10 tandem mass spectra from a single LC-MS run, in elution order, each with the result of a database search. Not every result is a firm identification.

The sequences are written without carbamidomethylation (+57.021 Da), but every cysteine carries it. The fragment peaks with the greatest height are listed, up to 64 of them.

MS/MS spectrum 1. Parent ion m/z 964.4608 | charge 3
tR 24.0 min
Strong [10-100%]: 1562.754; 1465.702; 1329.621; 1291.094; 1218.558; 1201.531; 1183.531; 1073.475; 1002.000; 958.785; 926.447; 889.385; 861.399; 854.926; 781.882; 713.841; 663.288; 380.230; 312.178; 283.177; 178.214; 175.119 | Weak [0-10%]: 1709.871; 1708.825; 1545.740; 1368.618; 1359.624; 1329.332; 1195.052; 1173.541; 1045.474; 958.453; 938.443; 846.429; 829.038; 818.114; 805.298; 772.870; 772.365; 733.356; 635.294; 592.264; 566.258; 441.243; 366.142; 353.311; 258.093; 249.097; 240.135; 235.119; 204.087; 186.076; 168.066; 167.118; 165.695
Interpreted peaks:
| m/z | ion |
|---|---|
| 175.119 | y1 |
| 312.178 | y2 |
| 926.447 | y8 |
| 1183.531 | y10 |
| 592.264 | y10^2 |
| 1465.702 | y13 |
| 733.356 | y13^2 |
| 1562.754 | y14 |
| 781.882 | y14^2 |
| 1002.000 | y18^2 |
| 663.288 | b6 |
| 889.385 | b8 |
| 1073.475 | b10 |
| 1201.531 | b11 |
| 1329.621 | b12 |
| 713.841 | b13^2 |
| 854.926 | b16^2 |
| 1545.740 | y14-NH3 |
| 772.870 | y14-H2O^2 |
| 635.294 | a6 |
| 1045.474 | a10 |
| 958.453 | prec-H2O^3 |
| 958.785 | prec-NH3^3 |
| 258.093 | int(PC) |
| 283.177 | int(PGK) |
| 380.230 | int(KPPG) |
| 441.243 | int(PSQK) |
Sequence: SRTCSAPEPSQKPPGKPCPGPAYEHR 0.90

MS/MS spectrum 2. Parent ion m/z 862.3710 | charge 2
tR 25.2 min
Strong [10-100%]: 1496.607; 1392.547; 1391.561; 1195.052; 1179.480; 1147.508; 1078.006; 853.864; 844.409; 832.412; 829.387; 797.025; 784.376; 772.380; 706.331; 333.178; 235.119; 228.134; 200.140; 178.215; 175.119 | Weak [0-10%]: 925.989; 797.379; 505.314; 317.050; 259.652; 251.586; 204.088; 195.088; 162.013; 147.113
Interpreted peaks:
| m/z | ion |
|---|---|
| 147.113 | y1 |
| 333.178 | y3 |
| 1496.607 | y12 |
| 228.134 | b2 |
| 1179.480 | b9 |
| 1391.561 | b11 |
| 200.140 | a2 |
| 853.864 | prec-NH3^2 |
Sequence: NLDENYCRNPDGEK 0.90

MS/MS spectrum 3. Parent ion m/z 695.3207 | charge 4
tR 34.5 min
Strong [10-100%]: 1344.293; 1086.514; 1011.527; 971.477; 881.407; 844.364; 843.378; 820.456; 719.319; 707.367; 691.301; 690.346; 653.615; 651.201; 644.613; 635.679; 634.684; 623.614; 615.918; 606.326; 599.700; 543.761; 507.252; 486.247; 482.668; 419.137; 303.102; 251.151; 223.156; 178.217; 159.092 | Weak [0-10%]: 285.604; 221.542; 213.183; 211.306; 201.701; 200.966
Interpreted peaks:
| m/z | ion |
|---|---|
| 507.252 | y5 |
| 606.326 | y6 |
| 707.367 | y7 |
| 820.456 | y8 |
| 843.378 | y25^3 |
| 251.151 | b2 |
| 615.918 | b18^3 |
| 653.615 | b19^3 |
| 691.301 | b20^3 |
| 690.346 | y7-NH3 |
| 223.156 | a2 |
Sequence: HLGGPCQAGAHCSAGHSCILTVSGTSR 0.60

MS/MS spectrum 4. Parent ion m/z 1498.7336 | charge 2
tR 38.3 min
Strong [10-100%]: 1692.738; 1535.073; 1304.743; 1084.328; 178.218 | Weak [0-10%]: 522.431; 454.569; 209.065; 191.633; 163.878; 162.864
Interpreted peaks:
| m/z | ion |
|---|---|
| 1304.743 | y12 |
| 1692.738 | b14 |
Sequence: WTGRPTCRDTSCVDPPSVKNAHIVSR 0.60

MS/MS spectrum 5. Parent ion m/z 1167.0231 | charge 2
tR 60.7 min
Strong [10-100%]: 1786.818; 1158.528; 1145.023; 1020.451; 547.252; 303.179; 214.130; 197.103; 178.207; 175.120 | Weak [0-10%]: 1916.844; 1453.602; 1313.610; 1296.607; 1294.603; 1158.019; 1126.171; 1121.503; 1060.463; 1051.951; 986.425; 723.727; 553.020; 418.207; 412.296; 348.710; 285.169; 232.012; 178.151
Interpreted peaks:
| m/z | ion |
|---|---|
| 175.120 | y1 |
| 303.179 | y2 |
| 418.207 | y3 |
| 547.252 | y4 |
| 1020.451 | y8 |
| 1121.503 | y9 |
| 1453.602 | y12 |
| 1060.463 | y18^2 |
| 214.130 | b2 |
| 1313.610 | b12 |
| 1786.818 | b16 |
| 285.169 | y2-H2O |
| 1051.951 | y18-NH3^2 |
| 197.103 | b2-NH3 |
| 1158.019 | prec-H2O^2 |
| 1158.528 | prec-NH3^2 |
Sequence: GRPGPQTWCATTPNFDEDQR 0.90

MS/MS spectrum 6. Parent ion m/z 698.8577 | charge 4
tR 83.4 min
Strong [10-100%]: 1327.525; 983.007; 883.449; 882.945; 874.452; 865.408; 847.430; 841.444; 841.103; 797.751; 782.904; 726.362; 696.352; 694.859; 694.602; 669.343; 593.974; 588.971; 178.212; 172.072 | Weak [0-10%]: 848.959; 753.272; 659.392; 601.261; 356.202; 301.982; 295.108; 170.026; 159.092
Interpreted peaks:
| m/z | ion |
|---|---|
| 669.343 | y10^2 |
| 726.362 | y12^2 |
| 782.904 | y13^2 |
| 847.430 | y14^2 |
| 882.945 | y15^2 |
| 588.971 | y15^3 |
| 983.007 | y17^2 |
| 797.751 | y21^3 |
| 874.452 | y23^3 |
| 172.072 | b2 |
| 694.602 | prec-NH3^4 |
| 694.859 | prec-NH3^4 isotope |
| 883.449 | y15^2 isotope |
Sequence: GNTEGLQKSLAELGGHLDRHVEEFR 0.90

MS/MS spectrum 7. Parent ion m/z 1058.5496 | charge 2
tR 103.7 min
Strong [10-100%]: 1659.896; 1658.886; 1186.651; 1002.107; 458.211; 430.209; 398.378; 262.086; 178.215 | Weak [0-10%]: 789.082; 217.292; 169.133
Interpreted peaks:
| m/z | ion |
|---|---|
| 1186.651 | y10 |
| 1658.886 | y14 |
| 262.086 | b2 |
| 458.211 | b4 |
| 430.209 | a4 |
| 1659.896 | y14 isotope |
Sequence: M(ox)NPVPDLFPPNFKSQLQK 0.60

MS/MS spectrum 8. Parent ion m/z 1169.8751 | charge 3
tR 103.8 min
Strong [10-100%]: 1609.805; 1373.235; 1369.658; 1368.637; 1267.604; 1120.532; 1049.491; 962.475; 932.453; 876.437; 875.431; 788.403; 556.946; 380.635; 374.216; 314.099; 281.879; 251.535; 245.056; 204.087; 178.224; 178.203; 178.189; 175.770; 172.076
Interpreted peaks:
| m/z | ion |
|---|---|
| 374.216 | y3 |
| 788.403 | y7 |
| 875.431 | y8 |
| 962.475 | y9 |
| 1049.491 | y10 |
| 1120.532 | y11 |
| 1267.604 | y12 |
| 1368.637 | y13 |
| 1609.805 | y16 |
Sequence: ADIGCTPGSGKDYAGVFSDAGLTFASSSGQQTAQR 0.90

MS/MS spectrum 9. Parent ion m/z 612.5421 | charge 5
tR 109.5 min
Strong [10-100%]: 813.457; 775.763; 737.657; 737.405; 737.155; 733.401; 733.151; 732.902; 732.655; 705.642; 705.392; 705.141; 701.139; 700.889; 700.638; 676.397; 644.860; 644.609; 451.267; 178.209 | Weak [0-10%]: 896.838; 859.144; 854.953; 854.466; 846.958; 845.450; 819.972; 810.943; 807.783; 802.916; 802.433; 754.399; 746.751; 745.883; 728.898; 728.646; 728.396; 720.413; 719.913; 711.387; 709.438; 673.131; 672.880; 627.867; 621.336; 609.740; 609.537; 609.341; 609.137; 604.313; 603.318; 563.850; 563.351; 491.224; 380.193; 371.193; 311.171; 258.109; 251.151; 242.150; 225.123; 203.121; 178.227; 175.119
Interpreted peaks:
| m/z | ion |
|---|---|
| 175.119 | y1 |
| 709.438 | y6 |
| 563.351 | y9^2 |
| 627.867 | y10^2 |
| 676.397 | y11^2 |
| 451.267 | y11^3 |
| 719.913 | y12^2 |
| 819.972 | y14^2 |
| 746.751 | y19^3 |
| 775.763 | y20^3 |
| 813.457 | y21^3 |
| 859.144 | y22^3 |
| 896.838 | y23^3 |
| 242.150 | b2 |
| 371.193 | b3 |
| 621.336 | b5 |
| 311.171 | b5^2 |
| 754.399 | b13^2 |
| 810.943 | b14^2 |
| 225.123 | b2-NH3 |
| 604.313 | b5-NH3 |
| 745.883 | b13-NH3^2 |
| 802.433 | b14-NH3^2 |
| 845.450 | b15-H2O^2 |
| 609.137 | prec-NH3^5 |
| 380.193 | int(ELH) |
| 563.850 | y9^2 isotope |
| 609.341 | prec-NH3^5 isotope |
| 609.537 | prec-NH3^5 2nd isotope |
| 609.740 | prec-NH3^5 3rd isotope |
| 720.413 | y12^2 isotope |
Sequence: LQELHLSSNRLESLSPEFLRPVPQLR 0.99

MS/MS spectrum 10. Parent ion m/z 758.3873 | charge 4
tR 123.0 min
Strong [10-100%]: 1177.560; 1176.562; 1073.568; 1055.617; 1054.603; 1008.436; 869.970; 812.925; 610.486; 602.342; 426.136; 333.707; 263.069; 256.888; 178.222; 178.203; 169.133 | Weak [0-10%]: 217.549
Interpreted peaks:
| m/z | ion |
|---|---|
| 1054.603 | y8 |
| 812.925 | y14^2 |
| 263.069 | b2 |
| 426.136 | b3 |
| 1008.436 | b8 |
Sequence: M(ox)DYPKQTQVSVLPEGGETPLFKQFFK 0.60

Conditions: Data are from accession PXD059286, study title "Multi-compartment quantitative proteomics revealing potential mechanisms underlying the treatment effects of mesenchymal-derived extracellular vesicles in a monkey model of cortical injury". The origin of the sample is Macaca mulatta. Sample conditions: material: depleted plasma; health: cortical injury of primary motor cortex; time: 14 days after injury (before second infusion). The digest was prepared with trypsin. The spectra come from Orbitrap Fusion Lumos, and fragmentation was by HCD.